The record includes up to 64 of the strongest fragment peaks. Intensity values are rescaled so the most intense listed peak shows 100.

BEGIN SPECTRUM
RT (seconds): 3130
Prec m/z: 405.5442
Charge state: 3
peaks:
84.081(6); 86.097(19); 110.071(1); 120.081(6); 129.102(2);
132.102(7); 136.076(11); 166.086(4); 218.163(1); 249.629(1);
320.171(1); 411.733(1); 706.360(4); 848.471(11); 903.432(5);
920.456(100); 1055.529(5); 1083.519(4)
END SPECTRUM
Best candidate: RYTERVDYL - confident
Calculated monoisotopic mass: 1213.6091 Da; Explained intensity: 83%; From protein: Ubiquitin carboxyl-terminal hydrolase 13 (USP13, Q92995); Protein positions: 490-498; Precursor neutral mass: 1213.611 Da; Stretches of unproven order: R1-Y2, T3-R5, V6-D7
Peak identities: 86.097 -> immonium L/I; 132.102 -> y1; 136.076 -> immonium Y; 320.171 -> b2; 706.360 -> b5; 903.432 -> b7-NH3; 920.456 -> b7; 1055.529 -> a8; 1083.519 -> b8

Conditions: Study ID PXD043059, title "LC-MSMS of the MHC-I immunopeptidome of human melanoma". Material from Homo sapiens was analysed. No protease digestion was performed before the peptides were measured. Data acquired on orbitrap.